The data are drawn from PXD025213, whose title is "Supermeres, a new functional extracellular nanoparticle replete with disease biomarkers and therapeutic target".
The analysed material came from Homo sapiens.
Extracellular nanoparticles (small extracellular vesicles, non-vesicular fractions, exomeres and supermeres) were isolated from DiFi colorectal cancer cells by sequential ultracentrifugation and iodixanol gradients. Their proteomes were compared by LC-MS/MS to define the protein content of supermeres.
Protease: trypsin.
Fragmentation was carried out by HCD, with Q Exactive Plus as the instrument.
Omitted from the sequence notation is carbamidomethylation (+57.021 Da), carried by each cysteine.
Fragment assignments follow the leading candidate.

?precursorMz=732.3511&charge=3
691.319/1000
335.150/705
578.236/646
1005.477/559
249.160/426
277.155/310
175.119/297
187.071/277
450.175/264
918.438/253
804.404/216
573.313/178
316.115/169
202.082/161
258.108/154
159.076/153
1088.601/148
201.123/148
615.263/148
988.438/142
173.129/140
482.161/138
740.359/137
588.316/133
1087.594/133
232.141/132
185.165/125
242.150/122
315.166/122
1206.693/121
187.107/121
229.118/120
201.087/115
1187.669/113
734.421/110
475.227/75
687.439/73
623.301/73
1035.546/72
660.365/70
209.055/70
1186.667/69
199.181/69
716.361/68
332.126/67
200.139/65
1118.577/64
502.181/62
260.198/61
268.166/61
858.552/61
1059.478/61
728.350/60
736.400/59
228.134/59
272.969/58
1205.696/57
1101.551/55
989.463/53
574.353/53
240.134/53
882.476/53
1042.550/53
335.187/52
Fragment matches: a2 159.08, LS-CO internal 173.13, y1 175.12, b2 187.07, NI-CO internal 200.14, AE internal 201.09, LS internal 201.12, SN internal 202.08, NI internal 228.13, DL internal 229.12, LQ internal 242.15, b3 258.11, LSN internal 315.17, DAE internal 316.12, y2 335.15, y3 450.18, b5 502.18, y4 578.24, b6 615.26, y5 691.32, b7 728.35, y6 804.40, y7 918.44, y8 1005.48
Potential peptides:
1. ADAEDLLDSFLSNILQDCR (very high, 99%)
Modifications: only the fixed ones
Molecular formula: C92H147N25O35S
Precursor mass error: +4.7 ppm
Explained intensity: 60%
Cleavages seen: 13 of 18
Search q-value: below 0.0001
Protein's organism: Homo sapiens
Residues the ladder does not order: A1-D2, E4-D5, D8-L11